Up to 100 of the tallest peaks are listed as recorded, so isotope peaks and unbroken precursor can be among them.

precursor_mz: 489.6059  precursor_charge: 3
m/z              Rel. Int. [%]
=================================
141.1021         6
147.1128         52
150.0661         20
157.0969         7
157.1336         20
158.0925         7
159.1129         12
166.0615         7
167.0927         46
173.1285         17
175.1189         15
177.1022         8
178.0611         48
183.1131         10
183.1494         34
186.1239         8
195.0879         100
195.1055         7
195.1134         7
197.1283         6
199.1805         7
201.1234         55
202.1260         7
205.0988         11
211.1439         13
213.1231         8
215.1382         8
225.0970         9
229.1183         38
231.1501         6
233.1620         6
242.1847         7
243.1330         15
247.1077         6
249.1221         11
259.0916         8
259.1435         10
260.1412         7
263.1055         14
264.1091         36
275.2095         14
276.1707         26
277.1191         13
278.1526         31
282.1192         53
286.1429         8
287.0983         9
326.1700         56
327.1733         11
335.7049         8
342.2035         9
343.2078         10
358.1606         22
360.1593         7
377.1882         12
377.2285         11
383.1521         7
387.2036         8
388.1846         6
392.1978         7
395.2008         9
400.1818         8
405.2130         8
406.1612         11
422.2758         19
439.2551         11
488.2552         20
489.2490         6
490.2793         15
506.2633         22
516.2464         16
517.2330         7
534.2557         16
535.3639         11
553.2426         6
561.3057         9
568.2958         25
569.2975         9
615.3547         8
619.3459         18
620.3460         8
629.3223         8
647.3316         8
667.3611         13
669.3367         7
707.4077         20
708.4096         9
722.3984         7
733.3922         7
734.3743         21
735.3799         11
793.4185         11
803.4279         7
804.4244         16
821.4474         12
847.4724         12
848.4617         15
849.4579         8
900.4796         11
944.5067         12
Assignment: GHSLKPLDIEVMK
Probability: 99%
Precursor mass error: -0.3 ppm
Share of listed intensity explained: 42%
Bond coverage: 9 of 12
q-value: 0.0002
Fragment annotation: 147.1128 y1 | 167.0927 a2 | 195.0879 b2 | 260.1412 y2-H2O | 264.1091 b3-H2O | 278.1526 y2 | 282.1192 b3 | 326.1700 int PLD | 327.1733 int PLD isotope | 342.2035 int LDI | 358.1606 int DIE | 360.1593 int EVM | 377.1882 b4-H2O | 395.2008 b4 | 439.2551 int PLDI | 488.2552 y4-H2O | 506.2633 y4 | 568.2958 int PLDIE | 569.2975 int PLDIE isotope | 619.3459 y5 | 620.3460 y5 isotope | 667.3611 int PLDIEV | 734.3743 y6 | 735.3799 y6 isotope | 848.4617 b8 | 849.4579 b8 isotope | 944.5067 y8

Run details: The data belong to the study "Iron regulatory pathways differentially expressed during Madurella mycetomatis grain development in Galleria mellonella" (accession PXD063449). In terms of species, the sample is from Madurella mycetomatis. Sample conditions: strain: MM55; material: mycelia; treatment: iron limitation; time: 7 days; medium: iron-deplete yeast nitrogen base with glucose and glutamine, pH 6.5; extract: SDS lysate, FASP tryptic digest. Enzyme: trypsin. MS2 spectra: HCD, acquired on Q Exactive.